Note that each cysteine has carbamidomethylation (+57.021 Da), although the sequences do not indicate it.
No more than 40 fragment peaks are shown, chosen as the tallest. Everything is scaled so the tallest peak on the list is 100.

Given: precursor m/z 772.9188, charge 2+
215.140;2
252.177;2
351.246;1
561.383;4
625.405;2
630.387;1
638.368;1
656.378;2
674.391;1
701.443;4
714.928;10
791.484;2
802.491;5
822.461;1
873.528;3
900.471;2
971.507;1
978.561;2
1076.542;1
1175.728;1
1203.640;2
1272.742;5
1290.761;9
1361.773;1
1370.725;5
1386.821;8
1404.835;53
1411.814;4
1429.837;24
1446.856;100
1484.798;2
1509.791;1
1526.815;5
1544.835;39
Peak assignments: b5 625.41 | y5-H2O 638.37 | y5 656.38 | b7-H3PO4 791.48 | y7-H3PO4 822.46 | y8-H3PO4 978.56 | y8 1076.54 | b11-H3PO4 1272.74 | b11 1370.73 | precursor 1544.84
Interpretation: LLLERPS(ph)PIRDR 90%
Molecular formula: C64H114N21O21P
Monoisotopic mass: 1543.8236 Da
Organism: Homo sapiens
Neutral mass: 1543.823 Da
Residues whose order the peaks leave open: L1-E4, P6-S7, P8-D11

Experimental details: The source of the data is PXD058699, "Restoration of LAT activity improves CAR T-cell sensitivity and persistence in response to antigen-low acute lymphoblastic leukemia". The origin of the sample is Homo sapiens. Proteins were subjected to digestion with trypsin. Mass spectrometer used: Q Exactive HF-X. The peak lists were processed by MaxQuant, which moves fragments of known charge to their 1+ m/z.